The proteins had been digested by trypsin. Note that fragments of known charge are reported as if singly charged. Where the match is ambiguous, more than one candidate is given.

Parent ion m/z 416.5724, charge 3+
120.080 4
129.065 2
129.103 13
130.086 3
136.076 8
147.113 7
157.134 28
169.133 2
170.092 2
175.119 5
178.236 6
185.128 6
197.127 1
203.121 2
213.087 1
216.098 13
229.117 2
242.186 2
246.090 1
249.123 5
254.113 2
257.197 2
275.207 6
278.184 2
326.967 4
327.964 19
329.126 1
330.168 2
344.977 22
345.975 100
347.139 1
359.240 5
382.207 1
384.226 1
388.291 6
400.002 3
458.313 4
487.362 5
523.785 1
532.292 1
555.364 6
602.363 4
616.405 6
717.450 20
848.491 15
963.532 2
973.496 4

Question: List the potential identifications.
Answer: ALTNMTEVLKK 0.99

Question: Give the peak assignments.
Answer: 129.103 y1-H2O+ | 130.086 y1-NH3+ | 147.113 y1+ | 157.134 a2+ | 185.128 b2+ | 257.197 y2-H2O+ | 275.207 y2+ | 329.126 int TNM-H2O | 330.168 int TEV | 347.139 int TNM | 382.207 b4-H2O+ | 388.291 y3+ | 487.362 y4+ | 523.785 y9-NH3++ | 532.292 y9++ | 616.405 y5+ | 717.450 y6+ | 848.491 y7+ | 973.496 b9+

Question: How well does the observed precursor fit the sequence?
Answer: Computed m/z 416.5724, giving -0.1 ppm error.